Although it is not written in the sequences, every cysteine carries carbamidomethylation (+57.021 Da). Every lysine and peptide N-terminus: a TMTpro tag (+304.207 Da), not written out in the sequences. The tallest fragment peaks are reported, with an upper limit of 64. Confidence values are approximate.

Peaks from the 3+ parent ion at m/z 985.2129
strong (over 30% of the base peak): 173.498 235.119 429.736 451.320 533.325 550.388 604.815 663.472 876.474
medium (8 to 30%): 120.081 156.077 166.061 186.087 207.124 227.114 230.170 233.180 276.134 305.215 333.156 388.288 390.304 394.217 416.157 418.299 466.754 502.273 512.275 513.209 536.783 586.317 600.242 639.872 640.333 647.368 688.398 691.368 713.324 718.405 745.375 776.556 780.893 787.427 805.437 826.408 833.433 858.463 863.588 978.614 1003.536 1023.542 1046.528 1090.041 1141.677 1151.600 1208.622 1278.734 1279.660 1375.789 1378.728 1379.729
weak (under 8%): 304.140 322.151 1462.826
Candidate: LDNASAFQGAVISPHYDSLLVK (99%)
Elemental formula: C122[13C]14H215N29[15N]4O39
Mass error: -1.3 ppm
Matched intensity: 68%
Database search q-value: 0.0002
Precursor neutral mass: 2952.617 Da
Annotated peaks:
  451.320 y1
  550.388 y2
  663.472 y3
  776.556 y4
  863.588 y5
  978.614 y6
  1141.677 y7
  1278.734 y8
  639.872 y8²⁺
  1375.789 y9
  688.398 y9²⁺
  1462.826 y10
  418.299 b1
  533.325 b2
  647.368 b3
  718.405 b4
  805.437 b5
  876.474 b6
  1023.542 b7
  1151.600 b8
  1208.622 b9
  1279.660 b10
  1378.728 b11
  787.427 b5-H2O
  858.463 b6-H2O
  390.304 a1
  186.087 internal NA
  207.124 internal PH-CO
  235.119 internal PH
  276.134 internal FQ
  304.140 internal SPH-H2O
  322.151 internal SPH
  333.156 internal FQG
  416.157 internal HYD
  513.209 internal PHYD
  600.242 internal PHYDS
  713.324 internal PHYDSL
  120.081 immonium F
  305.215 tag ion
  1379.729 b11 iso1

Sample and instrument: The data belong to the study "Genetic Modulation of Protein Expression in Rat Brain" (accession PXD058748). Sample from Rattus norvegicus. Sample details: material: whole brain. enzyme=trypsin. Fragmentation was carried out by HCD, with Orbitrap Fusion as the instrument.